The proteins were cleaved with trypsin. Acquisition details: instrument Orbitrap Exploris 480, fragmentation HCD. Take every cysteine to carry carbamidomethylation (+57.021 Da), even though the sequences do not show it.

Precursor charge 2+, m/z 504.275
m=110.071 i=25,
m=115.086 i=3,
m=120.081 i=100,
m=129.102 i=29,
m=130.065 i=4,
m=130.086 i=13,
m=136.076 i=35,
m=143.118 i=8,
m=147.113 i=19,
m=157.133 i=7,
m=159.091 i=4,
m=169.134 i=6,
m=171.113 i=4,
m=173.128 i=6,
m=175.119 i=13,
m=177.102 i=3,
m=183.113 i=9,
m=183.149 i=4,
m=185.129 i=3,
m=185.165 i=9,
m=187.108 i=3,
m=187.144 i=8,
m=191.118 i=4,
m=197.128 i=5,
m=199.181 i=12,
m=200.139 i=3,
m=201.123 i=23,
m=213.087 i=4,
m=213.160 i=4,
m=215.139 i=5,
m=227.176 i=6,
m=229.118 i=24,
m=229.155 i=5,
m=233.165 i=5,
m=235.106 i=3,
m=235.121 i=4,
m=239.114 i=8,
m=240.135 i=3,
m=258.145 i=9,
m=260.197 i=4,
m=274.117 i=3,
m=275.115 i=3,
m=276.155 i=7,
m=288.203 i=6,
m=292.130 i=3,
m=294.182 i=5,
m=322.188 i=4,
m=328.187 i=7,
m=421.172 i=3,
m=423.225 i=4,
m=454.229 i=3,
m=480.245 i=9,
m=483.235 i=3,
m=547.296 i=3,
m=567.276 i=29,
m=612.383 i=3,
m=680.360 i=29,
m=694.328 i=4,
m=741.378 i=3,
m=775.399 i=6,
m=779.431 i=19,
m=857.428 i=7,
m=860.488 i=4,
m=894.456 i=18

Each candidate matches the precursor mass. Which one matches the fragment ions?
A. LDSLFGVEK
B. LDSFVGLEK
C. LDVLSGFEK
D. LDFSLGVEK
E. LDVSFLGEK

LDVLSGFEK (C).

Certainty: very strong, 99%
Fragment matches: F immonium 120.081, y(1)-H2O 129.102, y(1)-NH3 130.086, y(1) 147.113, int VL-CO 185.165, a(2) 201.123, int VL 213.160, b(2) 229.118, y(2)-H2O 258.145, int SGF-H2O 274.117, y(2) 276.155, int SGF 292.130, b(3) 328.187, int SGFE 421.172, y(3) 423.225, y(4) 480.245, y(5) 567.276, y(6) 680.360, y(7) 779.431, y(8) 894.456